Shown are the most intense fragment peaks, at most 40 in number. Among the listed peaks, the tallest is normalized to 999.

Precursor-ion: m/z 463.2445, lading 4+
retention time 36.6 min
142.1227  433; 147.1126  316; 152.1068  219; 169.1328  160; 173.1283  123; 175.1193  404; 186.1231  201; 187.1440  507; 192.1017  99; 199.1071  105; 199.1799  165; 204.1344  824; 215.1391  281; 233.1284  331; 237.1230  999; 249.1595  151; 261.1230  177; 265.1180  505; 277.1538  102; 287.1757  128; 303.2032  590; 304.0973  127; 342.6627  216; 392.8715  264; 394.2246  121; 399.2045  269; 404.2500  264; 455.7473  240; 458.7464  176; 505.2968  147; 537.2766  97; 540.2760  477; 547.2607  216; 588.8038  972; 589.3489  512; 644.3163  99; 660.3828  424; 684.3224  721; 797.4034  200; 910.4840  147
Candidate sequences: {"QRFDHILYTGNTTVGK": "secure, 99%"}
Mods: none
Elemental formula: C82H128N24O25
Mass error: +0.3 ppm
Intensity explained: 39%
Backbone bonds with an ion: 10 of 15
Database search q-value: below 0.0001
Protein's organism: Bos taurus
Measured neutral mass: 1848.949 Da
Assignments:
147.1126,y1
152.1068,y3 2+
186.1231,y2-H2O
204.1344,y2
303.2032,y3
342.6627,b5 2+
399.2045,b6 2+
404.2500,y4
455.7473,b7 2+
458.7464,precursor-H2O 4+
505.2968,y5
537.2766,b8 2+
547.2607,b4
684.3224,b5
797.4034,b6
910.4840,b7

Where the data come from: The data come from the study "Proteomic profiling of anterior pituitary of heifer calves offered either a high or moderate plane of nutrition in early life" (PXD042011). Sample source (organism): Bos taurus. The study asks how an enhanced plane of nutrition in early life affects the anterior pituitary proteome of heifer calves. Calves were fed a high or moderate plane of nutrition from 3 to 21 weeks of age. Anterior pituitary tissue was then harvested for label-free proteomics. Recorded for this sample: material: anterior pituitary; time: 21 weeks of age. The protein sample was treated with trypsin for digestion. Spectra from Q Exactive HF, fragmentation method HCD.